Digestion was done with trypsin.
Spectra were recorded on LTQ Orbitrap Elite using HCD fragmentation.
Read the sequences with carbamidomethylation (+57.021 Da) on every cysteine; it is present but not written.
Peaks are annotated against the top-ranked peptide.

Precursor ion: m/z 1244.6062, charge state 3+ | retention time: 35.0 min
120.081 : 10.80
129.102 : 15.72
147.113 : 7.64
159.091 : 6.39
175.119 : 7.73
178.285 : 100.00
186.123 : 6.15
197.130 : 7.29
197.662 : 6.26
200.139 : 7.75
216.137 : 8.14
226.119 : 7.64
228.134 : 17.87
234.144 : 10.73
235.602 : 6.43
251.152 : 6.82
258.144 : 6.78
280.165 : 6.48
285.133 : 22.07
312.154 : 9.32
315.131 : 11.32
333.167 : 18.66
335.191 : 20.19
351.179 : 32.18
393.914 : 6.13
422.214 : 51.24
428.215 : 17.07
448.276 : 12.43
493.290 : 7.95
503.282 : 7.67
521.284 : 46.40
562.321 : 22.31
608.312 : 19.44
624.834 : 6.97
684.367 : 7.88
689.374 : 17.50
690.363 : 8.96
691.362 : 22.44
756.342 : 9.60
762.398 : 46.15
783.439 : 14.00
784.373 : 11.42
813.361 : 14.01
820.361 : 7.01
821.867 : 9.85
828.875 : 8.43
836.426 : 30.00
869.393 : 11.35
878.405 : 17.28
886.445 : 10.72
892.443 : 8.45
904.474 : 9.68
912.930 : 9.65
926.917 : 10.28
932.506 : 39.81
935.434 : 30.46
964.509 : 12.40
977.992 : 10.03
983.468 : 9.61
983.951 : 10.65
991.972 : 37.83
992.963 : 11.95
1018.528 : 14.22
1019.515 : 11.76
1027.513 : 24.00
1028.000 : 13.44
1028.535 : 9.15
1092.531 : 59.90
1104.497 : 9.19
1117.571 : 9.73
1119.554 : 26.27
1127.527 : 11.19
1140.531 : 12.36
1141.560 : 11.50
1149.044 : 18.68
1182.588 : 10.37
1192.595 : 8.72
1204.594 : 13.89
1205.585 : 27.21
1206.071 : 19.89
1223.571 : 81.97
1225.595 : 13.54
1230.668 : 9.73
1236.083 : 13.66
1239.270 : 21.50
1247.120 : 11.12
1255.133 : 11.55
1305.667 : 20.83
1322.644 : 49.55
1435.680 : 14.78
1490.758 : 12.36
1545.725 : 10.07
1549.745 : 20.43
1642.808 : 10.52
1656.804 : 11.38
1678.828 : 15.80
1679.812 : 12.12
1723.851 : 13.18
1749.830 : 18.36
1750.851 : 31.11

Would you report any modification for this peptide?
No modification to report.

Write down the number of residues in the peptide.
The peptide is 34 residues long.

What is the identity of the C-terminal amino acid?
K = lysine.

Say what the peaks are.
147.113 [y1]; 234.144 [y2]; 335.191 [y3]; 448.276 [y4]; 562.321 [y5]; 691.362 [y6]; 762.398 [y7]; 932.506 [y9]; 1092.531 [y10]; 1223.571 [y11]; 1322.644 [y12]; 1549.745 [y14]; 1678.828 [y15]; 1749.830 [y16]; 351.179 [b3]; 422.214 [b4]; 521.284 [b5]; 608.312 [b6]; 836.426 [b8]; 964.509 [b9]; 756.342 [b14++]; 821.867 [b15++]; 878.405 [b16++]; 935.434 [b17++]; 991.972 [b18++]; 1027.513 [b19++]; 1149.044 [b21++]; 1205.585 [b22++]; 1255.133 [b23++]; 129.102 [y1-H2O]; 216.137 [y2-H2O]; 1750.851 [y32-H2O++]; 333.167 [b3-H2O]; 503.282 [b5-H2O]; 689.374 [b7-H2O]; 690.363 [b7-NH3]; 813.361 [b15-NH3++]; 869.393 [b16-H2O++]; 926.917 [b17-NH3++]; 983.468 [b18-NH3++]; 1140.531 [b21-NH3++]; 186.123 [a2]; 493.290 [a5]; 200.139 [internal IN-CO]; 228.134 [internal IN]; 258.144 [internal EK]; 315.131 [internal AEN]; 428.215 [internal NIAE]

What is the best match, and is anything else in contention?
NVHAVSVEKCSENGMINIAENLVMCGLAENLTSK, 0.90

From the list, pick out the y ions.
y1, y2, y3, y4, y5, y6, y7, y9, y10, y11, y12, y14, y15 and y16.